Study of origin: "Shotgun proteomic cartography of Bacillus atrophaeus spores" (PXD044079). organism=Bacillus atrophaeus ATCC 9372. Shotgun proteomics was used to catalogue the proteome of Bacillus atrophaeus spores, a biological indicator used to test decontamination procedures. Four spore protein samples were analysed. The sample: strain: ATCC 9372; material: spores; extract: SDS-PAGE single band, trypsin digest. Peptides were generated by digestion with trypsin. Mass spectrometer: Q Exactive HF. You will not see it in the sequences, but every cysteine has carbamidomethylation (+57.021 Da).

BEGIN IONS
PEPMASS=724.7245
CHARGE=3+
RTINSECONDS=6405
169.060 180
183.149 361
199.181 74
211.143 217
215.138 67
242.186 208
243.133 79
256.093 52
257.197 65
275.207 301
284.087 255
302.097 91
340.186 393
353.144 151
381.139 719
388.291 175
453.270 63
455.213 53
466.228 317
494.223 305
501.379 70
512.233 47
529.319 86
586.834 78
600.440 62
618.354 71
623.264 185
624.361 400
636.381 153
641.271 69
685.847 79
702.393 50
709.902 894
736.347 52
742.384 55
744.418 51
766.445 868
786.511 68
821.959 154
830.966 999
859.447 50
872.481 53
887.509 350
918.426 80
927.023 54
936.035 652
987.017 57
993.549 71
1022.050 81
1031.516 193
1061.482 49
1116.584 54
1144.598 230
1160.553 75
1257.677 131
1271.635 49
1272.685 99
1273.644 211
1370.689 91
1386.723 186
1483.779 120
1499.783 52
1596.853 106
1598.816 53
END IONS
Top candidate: EGDPLEIFVDRDGEVILKK (99%)
Molecular formula: C97H158N24O32 | Monoisotopic mass: 2171.1474 Da | Error: +2.0 ppm | Intensity explained: 75% | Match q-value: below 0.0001 | Protein: Transcriptional regulator for sigma-G-dependent genes (BATR1942_18890, A0ABM5M3G8) | Protein's organism: Bacillus atrophaeus
Marked peaks: 275.207 y2; 388.291 y3; 501.379 y4; 600.440 y5; 786.511 y7; 529.319 y9^2; 586.834 y10^2; 709.902 y12^2; 766.445 y13^2; 830.966 y14^2; 887.509 y15^2; 936.035 y16^2; 624.361 y16^3; 993.549 y17^2; 1022.050 y18^2; 302.097 b3; 512.233 b5; 641.271 b6; 1271.635 b11; 257.197 y2-18; 821.959 y14-18^2; 927.023 y16-18^2; 169.060 b2-18; 284.087 b3-18; 381.139 b4-18; 494.223 b5-18; 623.264 b6-18; 736.347 b7-18; 183.149 int PL-28; 211.143 int PL; 215.138 int LE-28; 242.186 int LK; 243.133 int LE; 340.186 int PLE; 453.270 int PLEI; 455.213 int DPLE